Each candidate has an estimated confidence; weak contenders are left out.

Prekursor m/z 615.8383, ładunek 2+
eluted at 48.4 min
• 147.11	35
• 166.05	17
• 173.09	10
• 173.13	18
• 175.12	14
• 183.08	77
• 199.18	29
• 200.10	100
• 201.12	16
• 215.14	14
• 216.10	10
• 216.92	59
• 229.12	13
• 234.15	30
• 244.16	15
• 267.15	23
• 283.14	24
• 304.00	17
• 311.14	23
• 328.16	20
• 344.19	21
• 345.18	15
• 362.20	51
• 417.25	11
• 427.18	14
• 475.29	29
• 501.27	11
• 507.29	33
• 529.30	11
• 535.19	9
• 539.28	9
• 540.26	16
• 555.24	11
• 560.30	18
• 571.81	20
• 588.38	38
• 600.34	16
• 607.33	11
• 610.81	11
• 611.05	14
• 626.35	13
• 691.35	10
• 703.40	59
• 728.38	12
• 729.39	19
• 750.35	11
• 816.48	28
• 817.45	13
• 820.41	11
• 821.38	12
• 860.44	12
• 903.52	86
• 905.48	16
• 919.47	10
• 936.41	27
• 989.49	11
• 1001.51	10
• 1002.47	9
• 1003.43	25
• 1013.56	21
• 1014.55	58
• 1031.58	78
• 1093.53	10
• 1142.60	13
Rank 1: AQQSLDLIQSK - 99%
Modified residues: none
Theoretical neutral mass: 1229.6616 Da
Mass error: +0.4 ppm
Backbone bonds with an ion: 9 of 10
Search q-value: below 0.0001
Taxon: Bos taurus
Neutral mass: 1229.662 Da
Order taken from the database: A1-Q2
Marked peaks:
147.11	y1
234.15	y2
362.20	y3
475.29	y4
588.38	y5
703.40	y6
816.48	y7
903.52	y8
1031.58	y9
200.10	b2
328.16	b3
344.19	y3-H2O
345.18	y3-NH3
1013.56	y9-H2O
1014.55	y9-NH3
507.29	y9-H2O²⁺
1142.60	y10-NH3
571.81	y10-NH3²⁺
183.08	b2-NH3
311.14	b3-NH3
607.33	prec-NH3²⁺
173.13	int. SL-CO
201.12	int. SL
216.10	int. QS
229.12	int. LD

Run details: Sample organism: Bos taurus. Recorded for this sample: material: testes parenchyma. Proteolysis: trypsin. Fragmentation was carried out by HCD, with Q Exactive as the instrument.